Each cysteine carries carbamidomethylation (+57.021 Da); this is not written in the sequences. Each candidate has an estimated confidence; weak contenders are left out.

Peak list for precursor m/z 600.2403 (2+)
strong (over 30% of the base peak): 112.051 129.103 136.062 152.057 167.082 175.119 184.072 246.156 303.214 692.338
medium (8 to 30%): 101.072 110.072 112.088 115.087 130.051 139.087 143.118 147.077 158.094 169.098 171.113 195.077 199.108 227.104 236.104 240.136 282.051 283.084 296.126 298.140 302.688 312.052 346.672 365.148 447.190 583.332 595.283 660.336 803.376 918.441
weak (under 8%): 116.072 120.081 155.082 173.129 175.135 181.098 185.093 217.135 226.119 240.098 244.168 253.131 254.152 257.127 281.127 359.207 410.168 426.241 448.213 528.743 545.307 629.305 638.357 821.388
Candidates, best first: {"NS(+79.97)PEPFSDAR": "secure"}
Modifications: phosphorylation on S2 | Molecular formula: C47H71N14O21P | Calculated monoisotopic mass: 1198.4656 Da | Precursor mass error: +0.4 ppm | Matched intensity: 41% | Cleavages seen: 7 of 9 | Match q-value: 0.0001 | Protein match: RRM domain-containing protein (NCU07421, Q7S1F3) | Protein positions: 86-95 | Species: Neurospora crassa | Observed mass: 1198.466 Da | Order taken from the database: N1-S2, S7-D8
Annotated peaks: Imm-R-NH3 = 112.088, Imm-F = 120.081, y1-NH3 = 158.094, y1 = 175.119, b2-H3PO4 = 184.072, y2 = 246.156, b3-H3PO4 = 281.127, b2 = 282.051, y5++ = 298.140, y6++ = 346.672, b4-H3PO4 = 410.168, int PFSD = 447.190, y4 = 448.213, y5 = 595.283, y6 = 692.338, y7-H2O = 803.376, y7 = 821.388, y8 = 918.441

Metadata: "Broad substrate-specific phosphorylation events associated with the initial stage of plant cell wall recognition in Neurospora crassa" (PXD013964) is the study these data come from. Sample origin: Neurospora crassa. Digested with trypsin. Instrument: Q Exactive.